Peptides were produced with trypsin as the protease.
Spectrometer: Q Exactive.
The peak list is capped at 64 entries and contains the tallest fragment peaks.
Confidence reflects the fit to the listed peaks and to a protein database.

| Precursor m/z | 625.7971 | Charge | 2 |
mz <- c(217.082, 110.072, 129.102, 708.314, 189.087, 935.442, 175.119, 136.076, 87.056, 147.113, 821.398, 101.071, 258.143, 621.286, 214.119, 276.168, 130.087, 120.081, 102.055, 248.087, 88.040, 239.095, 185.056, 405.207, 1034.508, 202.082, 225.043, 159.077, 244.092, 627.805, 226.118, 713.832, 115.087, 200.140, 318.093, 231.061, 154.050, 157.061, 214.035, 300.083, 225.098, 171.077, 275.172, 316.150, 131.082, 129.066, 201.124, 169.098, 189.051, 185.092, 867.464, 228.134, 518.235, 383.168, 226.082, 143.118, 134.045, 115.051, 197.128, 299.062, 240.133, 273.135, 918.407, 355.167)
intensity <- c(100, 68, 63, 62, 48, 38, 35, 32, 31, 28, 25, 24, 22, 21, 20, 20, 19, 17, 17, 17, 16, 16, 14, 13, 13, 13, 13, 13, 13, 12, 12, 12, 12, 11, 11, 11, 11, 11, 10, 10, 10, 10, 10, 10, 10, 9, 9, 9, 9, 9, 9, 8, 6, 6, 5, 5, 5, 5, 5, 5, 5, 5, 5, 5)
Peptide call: SEVNLSTDETR (0.99)
Chemical formula: C49H83N15O23 | Calculated monoisotopic mass: 1249.5786 Da | Error: +0.8 ppm | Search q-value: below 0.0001 | Precursor neutral mass: 1249.580 Da
Labelled peaks: {"87.056": "immonium N", "88.040": "immonium D", "102.055": "immonium E", "175.119": "y1+", "189.087": "a2+", "217.082": "b2+", "276.168": "y2+", "316.150": "b3+", "405.207": "y3+", "621.286": "y5+", "708.314": "y6+", "821.398": "y7+", "918.407": "y8-NH3+", "935.442": "y8+", "1034.508": "y9+"}